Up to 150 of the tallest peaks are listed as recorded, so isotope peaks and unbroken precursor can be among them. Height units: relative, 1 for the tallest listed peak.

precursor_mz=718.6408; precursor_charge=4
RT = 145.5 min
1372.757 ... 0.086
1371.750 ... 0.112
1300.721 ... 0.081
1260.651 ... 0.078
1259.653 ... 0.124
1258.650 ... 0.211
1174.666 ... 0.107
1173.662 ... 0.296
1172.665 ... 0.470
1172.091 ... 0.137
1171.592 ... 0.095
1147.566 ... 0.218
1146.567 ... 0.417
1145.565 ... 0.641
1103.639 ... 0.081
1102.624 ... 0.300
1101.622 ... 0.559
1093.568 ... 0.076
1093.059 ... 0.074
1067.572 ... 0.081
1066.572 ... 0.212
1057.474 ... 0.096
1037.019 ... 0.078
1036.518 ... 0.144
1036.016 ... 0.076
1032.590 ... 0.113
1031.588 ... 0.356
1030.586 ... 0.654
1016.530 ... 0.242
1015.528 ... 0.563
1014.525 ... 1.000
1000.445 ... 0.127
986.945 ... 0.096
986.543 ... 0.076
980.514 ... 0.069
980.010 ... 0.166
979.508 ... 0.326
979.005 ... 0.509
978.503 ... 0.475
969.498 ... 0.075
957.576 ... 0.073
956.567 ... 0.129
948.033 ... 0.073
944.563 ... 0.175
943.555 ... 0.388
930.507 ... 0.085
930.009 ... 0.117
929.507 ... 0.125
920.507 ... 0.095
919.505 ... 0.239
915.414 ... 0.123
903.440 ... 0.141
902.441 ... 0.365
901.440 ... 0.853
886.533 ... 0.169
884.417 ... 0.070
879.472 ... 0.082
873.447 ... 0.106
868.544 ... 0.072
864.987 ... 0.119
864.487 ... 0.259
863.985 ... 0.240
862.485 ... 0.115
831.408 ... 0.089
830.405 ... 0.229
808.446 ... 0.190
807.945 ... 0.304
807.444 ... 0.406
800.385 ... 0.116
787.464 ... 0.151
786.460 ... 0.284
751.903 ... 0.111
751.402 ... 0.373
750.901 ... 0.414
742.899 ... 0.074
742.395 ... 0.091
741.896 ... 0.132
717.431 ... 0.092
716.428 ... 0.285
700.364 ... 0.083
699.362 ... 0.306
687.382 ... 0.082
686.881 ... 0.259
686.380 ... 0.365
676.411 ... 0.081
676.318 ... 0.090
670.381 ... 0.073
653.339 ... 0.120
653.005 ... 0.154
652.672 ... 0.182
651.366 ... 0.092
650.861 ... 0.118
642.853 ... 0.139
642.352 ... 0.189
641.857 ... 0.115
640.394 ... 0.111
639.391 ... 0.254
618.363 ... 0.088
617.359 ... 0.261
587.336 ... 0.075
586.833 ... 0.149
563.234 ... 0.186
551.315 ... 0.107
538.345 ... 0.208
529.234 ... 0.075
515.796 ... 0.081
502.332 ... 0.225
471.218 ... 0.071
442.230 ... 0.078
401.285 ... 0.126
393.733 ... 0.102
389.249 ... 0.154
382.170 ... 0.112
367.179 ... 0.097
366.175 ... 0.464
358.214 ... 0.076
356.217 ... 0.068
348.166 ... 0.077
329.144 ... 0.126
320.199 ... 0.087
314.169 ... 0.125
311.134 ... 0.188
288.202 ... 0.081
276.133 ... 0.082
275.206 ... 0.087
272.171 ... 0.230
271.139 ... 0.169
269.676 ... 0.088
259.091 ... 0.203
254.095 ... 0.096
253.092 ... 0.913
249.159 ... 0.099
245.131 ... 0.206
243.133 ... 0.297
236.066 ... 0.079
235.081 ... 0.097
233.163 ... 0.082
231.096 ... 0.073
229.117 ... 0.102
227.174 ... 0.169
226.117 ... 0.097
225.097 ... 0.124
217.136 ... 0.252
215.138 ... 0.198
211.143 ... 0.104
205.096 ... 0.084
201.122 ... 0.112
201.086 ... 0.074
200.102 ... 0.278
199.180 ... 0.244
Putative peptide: KLIDNDMALMLLEAQAASGGIVDLNKK - confident, 99%
PTMs: none
Elemental formula: C124H215N33O40S2
Calculated mass: 2870.5246 Da
Explained intensity: 58%
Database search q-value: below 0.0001
Protein's organism: Sparus aurata
Observed mass: 2870.534 Da
Matched peaks: 275.206 = y(2)+, 389.249 = y(3)+, 502.332 = y(4)+, 617.359 = y(5)+, 716.428 = y(6)+, 886.533 = y(8)+, 943.555 = y(9)+, 1030.586 = y(10)+, 515.796 = y(10)++, 1101.622 = y(11)+, 551.315 = y(11)++, 1172.665 = y(12)+, 586.833 = y(12)++, 1300.721 = y(13)+, 650.861 = y(13)++, 807.444 = y(16)++, 863.985 = y(17)++, 929.507 = y(18)++, 699.362 = b(6)+, 830.405 = b(7)+, 901.440 = b(8)+, 1014.525 = b(9)+, 1145.565 = b(10)+, 1258.650 = b(11)+, 641.857 = y(13)-H2O++, 642.352 = y(13)-NH3++, 884.417 = b(8)-NH3+, 873.447 = a(8)+, 199.180 = internal LI-CO, 200.102 = internal AQ, 201.086 = internal EA, 201.122 = internal ID-CO, 215.138 = internal LE-CO, 217.136 = internal LM-CO, 227.174 = internal LI, 229.117 = internal ID, 243.133 = internal LE, 245.131 = internal LM, 271.139 = internal AQA, 311.134 = internal EAQ-H2O, 314.169 = internal LEA, 329.144 = internal EAQ, 356.217 = internal LLE, 358.214 = internal LML, 442.230 = internal LEAQ, 587.336 = y(12)++ iso1, 618.363 = y(5)+ iso1, 642.853 = y(13)-NH3++ iso1, 651.366 = y(13)++ iso1, 700.364 = b(6)+ iso1, 717.431 = y(6)+ iso1, 807.945 = y(16)++ iso1, 808.446 = y(16)++ iso2, 831.408 = b(7)+ iso1, 864.487 = y(17)++ iso1, 864.987 = y(17)++ iso2, 902.441 = b(8)+ iso1, 903.440 = b(8)+ iso2, 930.009 = y(18)++ iso1, 930.507 = y(18)++ iso2, 944.563 = y(9)+ iso1, 1015.528 = b(9)+ iso1, 1016.530 = b(9)+ iso2, 1031.588 = y(10)+ iso1, 1032.590 = y(10)+ iso2, 1102.624 = y(11)+ iso1, 1146.567 = b(10)+ iso1, 1147.566 = b(10)+ iso2, 1173.662 = y(12)+ iso1, 1174.666 = y(12)+ iso2, 1259.653 = b(11)+ iso1, 1260.651 = b(11)+ iso2

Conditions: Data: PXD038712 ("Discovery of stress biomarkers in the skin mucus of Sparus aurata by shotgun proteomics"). Species: Sparus aurata. Conditions of this sample: material: skin mucus; treatment: hypoxia. Peptides were produced with trypsin as the protease. Tandem mass spectra were obtained on Q Exactive.